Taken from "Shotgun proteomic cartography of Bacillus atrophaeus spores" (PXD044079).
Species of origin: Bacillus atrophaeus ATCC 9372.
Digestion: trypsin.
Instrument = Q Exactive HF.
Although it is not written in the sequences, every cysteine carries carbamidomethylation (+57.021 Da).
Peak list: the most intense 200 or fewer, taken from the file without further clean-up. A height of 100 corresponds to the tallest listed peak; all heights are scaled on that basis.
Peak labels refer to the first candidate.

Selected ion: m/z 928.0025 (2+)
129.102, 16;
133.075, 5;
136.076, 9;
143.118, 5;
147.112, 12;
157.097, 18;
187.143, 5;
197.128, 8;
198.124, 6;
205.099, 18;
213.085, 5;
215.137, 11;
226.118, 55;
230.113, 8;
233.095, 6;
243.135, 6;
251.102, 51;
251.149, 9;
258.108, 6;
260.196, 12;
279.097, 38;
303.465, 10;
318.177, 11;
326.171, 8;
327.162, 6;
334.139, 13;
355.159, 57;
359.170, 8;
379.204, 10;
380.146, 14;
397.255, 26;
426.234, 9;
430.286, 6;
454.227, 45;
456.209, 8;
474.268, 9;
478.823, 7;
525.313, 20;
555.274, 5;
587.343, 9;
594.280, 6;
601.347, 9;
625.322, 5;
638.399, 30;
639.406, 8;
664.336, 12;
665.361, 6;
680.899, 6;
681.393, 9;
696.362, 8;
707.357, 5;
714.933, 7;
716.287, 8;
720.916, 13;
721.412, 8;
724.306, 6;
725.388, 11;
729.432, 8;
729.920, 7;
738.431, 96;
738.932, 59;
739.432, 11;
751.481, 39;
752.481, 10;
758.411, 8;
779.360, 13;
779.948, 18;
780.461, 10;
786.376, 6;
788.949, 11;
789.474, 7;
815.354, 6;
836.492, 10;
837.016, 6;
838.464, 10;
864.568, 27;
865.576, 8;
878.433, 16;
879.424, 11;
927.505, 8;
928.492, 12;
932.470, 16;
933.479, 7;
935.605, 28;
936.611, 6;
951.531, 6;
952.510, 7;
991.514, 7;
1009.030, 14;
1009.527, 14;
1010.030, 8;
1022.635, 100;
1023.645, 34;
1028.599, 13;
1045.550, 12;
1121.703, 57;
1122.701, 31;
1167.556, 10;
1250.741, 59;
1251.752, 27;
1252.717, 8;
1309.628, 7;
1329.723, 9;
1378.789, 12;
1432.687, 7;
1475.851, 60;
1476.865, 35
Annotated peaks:
| m/z | ion |
|---|---|
| 147.11 | y1 |
| 260.20 | y2 |
| 397.26 | y3 |
| 525.31 | y4 |
| 638.40 | y5 |
| 751.48 | y6 |
| 864.57 | y7 |
| 935.61 | y8 |
| 1022.64 | y9 |
| 1121.70 | y10 |
| 1250.74 | y11 |
| 1378.79 | y12 |
| 1475.85 | y13 |
| 738.43 | y13(2+) |
| 788.95 | y14(2+) |
| 279.10 | b2 |
| 380.15 | b3 |
| 129.10 | y1-H2O |
| 680.90 | y12-H2O(2+) |
| 681.39 | y12-NH3(2+) |
| 729.43 | y13-H2O(2+) |
| 729.92 | y13-NH3(2+) |
| 779.95 | y14-H2O(2+) |
| 716.29 | b6-H2O |
| 815.35 | b7-H2O |
| 251.10 | a2 |
| 198.12 | int PQ-CO |
| 226.12 | int PQ |
| 230.11 | int QE-CO |
| 251.15 | int HL |
| 258.11 | int QE |
| 355.16 | int PQE |
| 454.23 | int PQEV |
| 456.21 | int TPQE |
| 136.08 | immonium Y |
| 639.41 | y5+i |
| 738.93 | y13(2+)+i |
| 739.43 | y13(2+)+2i |
| 752.48 | y6+i |
| 865.58 | y7+i |
| 936.61 | y8+i |
| 1023.65 | y9+i |
| 1122.70 | y10+i |
| 1251.75 | y11+i |
| 1476.87 | y13+i |
Proposed peptide: DYTPQEVSAIILQHLK (very high, 99%)
Calculated mass: 1853.9887 Da | Cleavages seen: 14 of 15 | Protein's organism: Bacillus atrophaeus | Neutral mass: 1853.990 Da